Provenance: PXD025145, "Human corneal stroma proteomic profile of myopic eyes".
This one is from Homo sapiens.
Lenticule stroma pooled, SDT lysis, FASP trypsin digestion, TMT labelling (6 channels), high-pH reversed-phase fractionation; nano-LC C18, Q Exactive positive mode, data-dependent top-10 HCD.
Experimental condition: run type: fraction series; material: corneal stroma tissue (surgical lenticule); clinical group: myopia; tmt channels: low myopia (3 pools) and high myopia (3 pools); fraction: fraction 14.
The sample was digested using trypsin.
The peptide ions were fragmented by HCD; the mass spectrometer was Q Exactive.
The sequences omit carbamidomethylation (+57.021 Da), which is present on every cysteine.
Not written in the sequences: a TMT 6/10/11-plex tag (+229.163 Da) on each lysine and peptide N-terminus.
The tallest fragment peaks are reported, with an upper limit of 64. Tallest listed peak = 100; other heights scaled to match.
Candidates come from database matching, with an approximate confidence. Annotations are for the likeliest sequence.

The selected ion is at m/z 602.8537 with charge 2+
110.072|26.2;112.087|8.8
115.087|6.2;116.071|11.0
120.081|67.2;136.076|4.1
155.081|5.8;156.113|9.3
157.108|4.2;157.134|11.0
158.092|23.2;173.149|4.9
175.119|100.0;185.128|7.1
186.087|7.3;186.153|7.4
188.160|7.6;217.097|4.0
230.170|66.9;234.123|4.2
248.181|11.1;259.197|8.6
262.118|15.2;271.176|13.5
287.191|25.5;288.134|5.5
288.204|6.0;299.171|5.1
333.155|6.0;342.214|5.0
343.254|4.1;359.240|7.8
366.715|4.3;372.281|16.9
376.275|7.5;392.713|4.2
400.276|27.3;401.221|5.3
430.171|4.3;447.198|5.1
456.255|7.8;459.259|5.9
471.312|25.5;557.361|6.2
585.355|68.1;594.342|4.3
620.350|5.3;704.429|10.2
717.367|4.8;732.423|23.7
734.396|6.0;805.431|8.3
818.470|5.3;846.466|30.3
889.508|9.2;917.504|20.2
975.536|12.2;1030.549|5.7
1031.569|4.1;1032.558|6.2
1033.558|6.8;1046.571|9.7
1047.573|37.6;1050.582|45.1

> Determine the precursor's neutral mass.
1203.693 Da = 2 × (m/z − 1.00728).

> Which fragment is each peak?
  175.119 y1
  288.204 y2
  359.240 y3
  620.350 y5
  734.396 y6
  805.431 y7
  287.191 b1
  400.276 b2
  471.312 b3
  585.355 b4
  732.423 b5
  846.466 b6
  917.504 b7
  157.108 y1-H2O
  158.092 y1-NH3
  271.176 y2-NH3
  342.214 y3-NH3
  456.255 y4-NH3
  717.367 y6-NH3
  259.197 a1
  372.281 a2
  557.361 a4
  704.429 a5
  818.470 a6
  889.508 a7
  594.342 precursor-NH3^2+
  157.134 LA-CO internal
  185.128 LA internal
  186.087 AN internal
  234.123 NF-CO internal
  262.118 NF internal
  299.171 LAN internal
  333.155 ANF internal
  447.198 ANFN internal
  112.087 immonium R-NH3
  120.081 immonium F
  230.170 cleaved tag

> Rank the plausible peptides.
GLANFNAIR (confidence 99%)